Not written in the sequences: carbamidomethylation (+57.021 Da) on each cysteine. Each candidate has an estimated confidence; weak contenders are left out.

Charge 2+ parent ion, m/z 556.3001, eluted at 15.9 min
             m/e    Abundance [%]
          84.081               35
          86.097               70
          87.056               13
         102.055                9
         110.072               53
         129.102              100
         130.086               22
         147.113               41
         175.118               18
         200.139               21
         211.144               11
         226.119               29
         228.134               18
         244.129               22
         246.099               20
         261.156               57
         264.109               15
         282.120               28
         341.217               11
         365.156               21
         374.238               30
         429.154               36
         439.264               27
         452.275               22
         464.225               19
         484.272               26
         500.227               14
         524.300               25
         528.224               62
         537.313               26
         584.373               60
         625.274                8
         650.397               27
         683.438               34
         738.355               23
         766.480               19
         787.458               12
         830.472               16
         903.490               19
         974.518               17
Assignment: GSHM[Oxidation]VPILNK
Confidence in the match: 0.99
Modified residues: oxidation on M4 | Calculated monoisotopic mass: 1110.5856 Da | Share of listed intensity explained: 82% | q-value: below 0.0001 | Neutral mass: 1110.586 Da | Order not shown by the fragments: G1-S2
Marked peaks: 84.081 (immonium K-NH3), 86.097 (immonium L/I), 87.056 (immonium N), 110.072 (immonium H), 129.102 (y(1)-H2O), 130.086 (y(1)-NH3), 147.113 (y(1)), 200.139 (internal LN-CO), 211.144 (internal PI), 228.134 (internal LN), 244.129 (y(2)-NH3), 261.156 (y(2)), 264.109 (b(3)-H2O), 282.120 (b(3)), 341.217 (internal ILN), 365.156 (b(4)-CH4SO), 374.238 (y(3)), 429.154 (b(4)), 452.275 (y(8)-CH4SO(2+)), 464.225 (b(5)-CH4SO), 484.272 (y(8)(2+)), 500.227 (a(5)), 524.300 (precursor-CH4SO(2+)), 528.224 (b(5)), 584.373 (y(5)), 625.274 (b(6)), 683.438 (y(6)), 738.355 (b(7)), 766.480 (y(7)-CH4SO), 830.472 (y(7))

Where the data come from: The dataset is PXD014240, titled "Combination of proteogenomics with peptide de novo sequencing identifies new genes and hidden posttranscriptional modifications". Sample source (organism): Sordaria macrospora. Sample conditions: strain: R19027 (wild type); genotype: wild type; genome: PRJNA391581; material: mycelium; time: 7 days; medium: BMM liquid medium; method: trypsin digestion, pH 8. Proteolysis was carried out with trypsin.